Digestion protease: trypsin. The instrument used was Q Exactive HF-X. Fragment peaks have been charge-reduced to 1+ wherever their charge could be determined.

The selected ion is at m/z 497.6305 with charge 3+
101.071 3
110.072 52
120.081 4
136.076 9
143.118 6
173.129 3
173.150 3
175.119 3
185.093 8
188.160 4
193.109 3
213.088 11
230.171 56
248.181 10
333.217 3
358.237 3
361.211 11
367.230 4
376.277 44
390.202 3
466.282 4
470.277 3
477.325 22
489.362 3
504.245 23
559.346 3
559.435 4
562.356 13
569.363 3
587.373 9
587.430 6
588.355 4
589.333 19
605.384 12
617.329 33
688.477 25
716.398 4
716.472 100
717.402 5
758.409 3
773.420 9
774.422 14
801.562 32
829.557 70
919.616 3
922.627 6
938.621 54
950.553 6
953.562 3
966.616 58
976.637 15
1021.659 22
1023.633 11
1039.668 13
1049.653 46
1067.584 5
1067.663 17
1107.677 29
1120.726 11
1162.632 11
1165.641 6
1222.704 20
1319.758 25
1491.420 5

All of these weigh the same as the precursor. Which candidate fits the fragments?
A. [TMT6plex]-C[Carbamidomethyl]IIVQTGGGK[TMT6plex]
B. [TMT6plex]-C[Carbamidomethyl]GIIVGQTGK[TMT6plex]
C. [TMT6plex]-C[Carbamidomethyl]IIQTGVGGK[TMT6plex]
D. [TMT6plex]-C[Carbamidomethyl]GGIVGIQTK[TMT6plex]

Selected: D, [TMT6plex]-C[Carbamidomethyl]GGIVGIQTK[TMT6plex]. Count of matched b and y ions: 2 for A, 2 for B, 2 for C and 8 for D.

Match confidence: 0.99
Identified fragments: 101.07 [imm. Q], 230.17 [whole tag], 376.28 [y1], 390.20 [b1], 477.33 [y2], 504.25 [b3], 587.37 [y3-H2O], 588.36 [y3-NH3], 589.33 [a4], 605.38 [y3], 617.33 [b4], 716.40 [b5], 773.42 [b6]